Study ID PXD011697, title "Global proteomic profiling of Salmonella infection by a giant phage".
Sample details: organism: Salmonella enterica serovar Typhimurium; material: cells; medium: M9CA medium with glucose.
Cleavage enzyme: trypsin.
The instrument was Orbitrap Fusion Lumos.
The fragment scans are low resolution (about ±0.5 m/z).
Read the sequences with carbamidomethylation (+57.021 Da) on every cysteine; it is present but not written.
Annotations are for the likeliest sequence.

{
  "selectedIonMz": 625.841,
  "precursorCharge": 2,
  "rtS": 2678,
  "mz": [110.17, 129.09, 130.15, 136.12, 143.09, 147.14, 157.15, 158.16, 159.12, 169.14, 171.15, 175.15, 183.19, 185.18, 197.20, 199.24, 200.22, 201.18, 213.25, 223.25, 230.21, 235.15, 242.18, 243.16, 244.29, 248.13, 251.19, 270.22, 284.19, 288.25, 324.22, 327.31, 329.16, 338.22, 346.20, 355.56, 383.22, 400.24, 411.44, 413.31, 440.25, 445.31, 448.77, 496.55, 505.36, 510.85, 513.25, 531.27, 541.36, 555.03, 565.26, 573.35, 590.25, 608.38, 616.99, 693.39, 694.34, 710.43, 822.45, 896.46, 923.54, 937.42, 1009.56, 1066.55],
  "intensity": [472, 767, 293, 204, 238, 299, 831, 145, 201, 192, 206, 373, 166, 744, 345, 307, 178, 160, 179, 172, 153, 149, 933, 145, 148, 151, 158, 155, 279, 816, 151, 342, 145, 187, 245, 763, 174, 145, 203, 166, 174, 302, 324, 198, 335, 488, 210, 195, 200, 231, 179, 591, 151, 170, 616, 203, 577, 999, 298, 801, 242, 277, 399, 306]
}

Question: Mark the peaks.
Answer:
175.15  y1
346.20  y4
445.31  y5
573.35  y6
710.43  y7
896.46  y8
448.77  y8 2+
1009.56  y9
505.36  y9 2+
555.03  y10 2+
143.09  b2
242.18  b3
541.36  b5
157.15  y1-H2O
329.16  y4-NH3
693.39  y7-NH3
327.31  a4
513.25  a5
616.99  parent-H2O 2+
110.17  imm H
159.12  imm W

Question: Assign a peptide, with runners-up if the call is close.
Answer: AAVLWHQVGGGR [very strong]

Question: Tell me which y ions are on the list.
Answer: y1, y4, y5, y6, y7, y8, y9 and y10.

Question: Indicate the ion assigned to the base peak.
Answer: The signal at m/z 710.43 is annotated y7: the last 7 residues (HQVGGGR), charge 1+.